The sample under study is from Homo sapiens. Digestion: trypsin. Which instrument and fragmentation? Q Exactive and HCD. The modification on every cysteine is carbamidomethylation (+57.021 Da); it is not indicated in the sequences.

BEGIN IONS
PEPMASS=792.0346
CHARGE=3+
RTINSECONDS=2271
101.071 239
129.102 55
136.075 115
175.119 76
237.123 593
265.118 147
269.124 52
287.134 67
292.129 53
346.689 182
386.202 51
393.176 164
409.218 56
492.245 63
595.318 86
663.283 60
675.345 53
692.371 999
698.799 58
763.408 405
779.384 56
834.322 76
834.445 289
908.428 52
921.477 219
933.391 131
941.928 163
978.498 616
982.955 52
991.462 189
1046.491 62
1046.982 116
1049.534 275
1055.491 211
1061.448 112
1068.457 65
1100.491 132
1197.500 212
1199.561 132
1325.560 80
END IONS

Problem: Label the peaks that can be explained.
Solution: 175.12: y1 | 409.22: y3 | 595.32: y5 | 692.37: y6 | 346.69: y6^2+ | 763.41: y7 | 834.45: y8 | 921.48: y9 | 978.50: y10 | 1049.53: y11 | 941.93: y17^2+ | 991.46: y18^2+ | 1055.49: y19^2+ | 265.12: b2 | 393.18: b3 | 492.25: b4 | 779.38: b6 | 908.43: b7 | 1068.46: b8 | 1197.50: b9 | 1325.56: b10 | 663.28: b10^2+ | 698.80: b11^2+ | 1100.49: b20^2+ | 675.35: y6-NH3 | 982.96: y18-NH3^2+ | 1046.49: y19-H2O^2+ | 1046.98: y19-NH3^2+ | 237.12: a2 | 287.13: int. AGSA | 292.13: int. YQ | 101.07: imm. Q | 136.08: imm. Y

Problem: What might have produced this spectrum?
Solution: TYQVMRECEQAGSAAPSVFSR, confident

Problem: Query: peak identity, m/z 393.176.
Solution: The identity of the m/z 393.176 peak is b3: the first 3 residues (TYQ), charge 1+.

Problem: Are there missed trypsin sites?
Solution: Yes, 1: after R6.

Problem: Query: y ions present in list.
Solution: y1, y3, y5, y6, y7, y8, y9, y10, y11, y17, y18 and y19.